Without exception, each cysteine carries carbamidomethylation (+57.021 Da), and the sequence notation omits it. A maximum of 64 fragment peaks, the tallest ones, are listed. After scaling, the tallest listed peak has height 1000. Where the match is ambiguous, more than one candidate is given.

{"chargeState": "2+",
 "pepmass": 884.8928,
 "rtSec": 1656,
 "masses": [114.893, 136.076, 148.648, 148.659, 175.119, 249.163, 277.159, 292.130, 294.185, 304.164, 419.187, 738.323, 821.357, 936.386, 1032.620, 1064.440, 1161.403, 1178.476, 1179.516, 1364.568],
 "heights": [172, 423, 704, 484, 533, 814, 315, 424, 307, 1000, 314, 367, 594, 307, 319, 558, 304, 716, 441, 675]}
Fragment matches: 175.119 [y1], 304.164 [y2], 419.187 [y3], 821.357 [y6], 936.386 [y7], 1064.440 [y9], 1178.476 [y10], 1364.568 [y11], 277.159 [b2], 249.163 [a2], 292.130 [internal YQ], 136.076 [imm(Y)]
Best match: LYQWNGADCNKDER
Match confidence: 0.99
Other possibilities: none close
Molecular formula: C74H109N23O26S; Matched intensity: 68%; Bond coverage: 9 of 13; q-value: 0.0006; Order not fixed by the main ion series: L1-Y2, G6-A7, C9-K11

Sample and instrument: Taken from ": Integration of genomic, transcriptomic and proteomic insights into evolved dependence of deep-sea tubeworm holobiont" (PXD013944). The peptides come from proteins digested with trypsin. Instrument for these spectra: LTQ Orbitrap.